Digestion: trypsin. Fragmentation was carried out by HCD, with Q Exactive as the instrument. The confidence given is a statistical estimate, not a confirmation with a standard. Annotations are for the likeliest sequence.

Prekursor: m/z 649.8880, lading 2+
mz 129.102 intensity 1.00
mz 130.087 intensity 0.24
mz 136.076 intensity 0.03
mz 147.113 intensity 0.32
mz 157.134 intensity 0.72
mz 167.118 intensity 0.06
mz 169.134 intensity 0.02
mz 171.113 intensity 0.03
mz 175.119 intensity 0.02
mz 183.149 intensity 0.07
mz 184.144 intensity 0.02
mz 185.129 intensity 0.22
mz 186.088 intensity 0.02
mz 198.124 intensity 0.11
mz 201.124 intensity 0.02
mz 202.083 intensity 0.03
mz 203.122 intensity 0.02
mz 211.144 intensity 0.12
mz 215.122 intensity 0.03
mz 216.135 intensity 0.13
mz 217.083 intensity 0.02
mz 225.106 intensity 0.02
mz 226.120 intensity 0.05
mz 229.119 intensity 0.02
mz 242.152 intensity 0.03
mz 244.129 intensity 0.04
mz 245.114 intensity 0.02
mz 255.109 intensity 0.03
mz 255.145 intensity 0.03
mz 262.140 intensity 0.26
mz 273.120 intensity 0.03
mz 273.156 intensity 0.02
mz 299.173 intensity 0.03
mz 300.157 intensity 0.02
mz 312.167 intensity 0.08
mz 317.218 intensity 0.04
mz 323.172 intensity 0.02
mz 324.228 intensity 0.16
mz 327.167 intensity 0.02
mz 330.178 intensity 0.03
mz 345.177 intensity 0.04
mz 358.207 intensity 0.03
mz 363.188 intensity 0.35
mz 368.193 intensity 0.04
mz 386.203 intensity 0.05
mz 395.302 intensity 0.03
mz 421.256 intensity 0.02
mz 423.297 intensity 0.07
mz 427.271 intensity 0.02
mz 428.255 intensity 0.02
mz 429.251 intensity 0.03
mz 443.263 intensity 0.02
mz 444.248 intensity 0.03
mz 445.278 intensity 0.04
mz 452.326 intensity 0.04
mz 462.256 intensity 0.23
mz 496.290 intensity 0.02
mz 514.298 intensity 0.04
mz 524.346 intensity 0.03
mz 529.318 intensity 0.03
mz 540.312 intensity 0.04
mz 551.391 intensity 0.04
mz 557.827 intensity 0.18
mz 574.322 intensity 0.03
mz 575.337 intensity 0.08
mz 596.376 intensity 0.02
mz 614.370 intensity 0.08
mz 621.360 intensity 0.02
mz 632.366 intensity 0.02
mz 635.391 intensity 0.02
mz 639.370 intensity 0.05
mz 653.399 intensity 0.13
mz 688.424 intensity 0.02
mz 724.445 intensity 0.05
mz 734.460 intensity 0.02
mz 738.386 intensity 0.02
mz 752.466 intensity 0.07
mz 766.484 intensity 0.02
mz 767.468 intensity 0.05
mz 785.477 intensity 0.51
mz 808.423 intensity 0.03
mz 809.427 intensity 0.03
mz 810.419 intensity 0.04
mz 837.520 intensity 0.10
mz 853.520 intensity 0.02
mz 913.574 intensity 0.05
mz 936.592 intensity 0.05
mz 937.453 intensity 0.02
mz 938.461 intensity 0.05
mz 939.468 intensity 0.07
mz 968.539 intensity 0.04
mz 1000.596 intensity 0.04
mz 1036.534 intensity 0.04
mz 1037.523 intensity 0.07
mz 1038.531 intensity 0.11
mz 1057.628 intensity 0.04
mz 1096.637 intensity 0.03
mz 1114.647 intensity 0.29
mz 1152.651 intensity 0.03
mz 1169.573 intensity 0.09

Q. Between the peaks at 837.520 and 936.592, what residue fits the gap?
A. The peaks are 99.072 apart, matching valine (V) with residue mass 99.068.

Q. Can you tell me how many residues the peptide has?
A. Number of residues: 13.

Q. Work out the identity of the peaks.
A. y1 (147.113) | y2 (262.140) | y3 (363.188) | y4 (462.256) | y5 (575.337) | y6 (688.424) | y7 (785.477) | y8 (913.574) | y9 (1000.596) | y10 (1057.628) | y10 2+ (529.318) | y11 (1114.647) | y11 2+ (557.827) | y12 2+ (614.370) | b2 (185.129) | b3 (242.152) | b4 (299.173) | b5 (386.203) | b6 (514.298) | b9 (837.520) | b10 (936.592) | y1-H2O (129.102) | y1-NH3 (130.087) | y2-H2O (244.129) | y2-NH3 (245.114) | y3-H2O (345.177) | y4-H2O (444.248) | y7-H2O (767.468) | y11-H2O (1096.637) | b2-H2O (167.118) | b5-H2O (368.193) | b6-H2O (496.290) | a2 (157.134) | a5 (358.207) | internal LG (171.113) | internal PL-CO (183.149) | internal SK-H2O (198.124) | internal VT (201.124) | internal GGS (202.083) | internal PL (211.144) | internal SK (216.135) | internal TD (217.083) | internal GSK-H2O (255.145) | internal GSK (273.156) | internal PLL (324.228) | internal GGSK (330.178) | internal PLLV (423.297) | internal KPLL (452.326) | internal PLLVT (524.346) | internal PLLVTD (639.370)

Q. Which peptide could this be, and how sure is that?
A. {"ALGGSKPLLVTDK": "99%"}
Likely interfering peptide: KMVEAYEQGLK, 2+, precursor 648.34. Ions: y3 (317.218) | y4 (445.278) | y5 (574.322) | y7 (808.423) | y9 (1036.534)